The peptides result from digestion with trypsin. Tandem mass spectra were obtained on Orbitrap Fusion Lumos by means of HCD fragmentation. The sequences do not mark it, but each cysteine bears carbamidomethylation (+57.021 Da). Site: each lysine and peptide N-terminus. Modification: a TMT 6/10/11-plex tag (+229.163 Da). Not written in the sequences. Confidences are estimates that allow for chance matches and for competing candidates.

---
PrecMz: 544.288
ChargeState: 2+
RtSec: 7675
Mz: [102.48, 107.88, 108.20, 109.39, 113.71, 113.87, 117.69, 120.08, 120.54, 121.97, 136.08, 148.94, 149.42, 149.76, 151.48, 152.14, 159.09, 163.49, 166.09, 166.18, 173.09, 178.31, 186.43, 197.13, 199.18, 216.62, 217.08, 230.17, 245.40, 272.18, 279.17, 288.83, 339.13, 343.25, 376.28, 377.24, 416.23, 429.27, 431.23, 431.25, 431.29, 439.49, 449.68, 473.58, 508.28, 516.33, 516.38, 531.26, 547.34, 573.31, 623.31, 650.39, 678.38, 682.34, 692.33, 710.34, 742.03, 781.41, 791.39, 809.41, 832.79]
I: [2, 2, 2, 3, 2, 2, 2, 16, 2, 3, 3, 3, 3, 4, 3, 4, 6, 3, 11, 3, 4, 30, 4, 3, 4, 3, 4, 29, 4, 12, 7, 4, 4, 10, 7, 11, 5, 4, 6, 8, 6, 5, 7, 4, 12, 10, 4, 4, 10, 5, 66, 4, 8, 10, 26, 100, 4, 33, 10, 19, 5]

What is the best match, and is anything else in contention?
1) FMDSVIF - 0.99

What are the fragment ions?
166.09 -> y1, 279.17 -> y2, 377.24 -> b1, 508.28 -> b2, 623.31 -> b3, 710.34 -> b4, 809.41 -> b5, 692.33 -> b4-H2O, 791.39 -> b5-H2O, 682.34 -> a4, 781.41 -> a5, 120.08 -> imm. F, 230.17 -> cleaved tag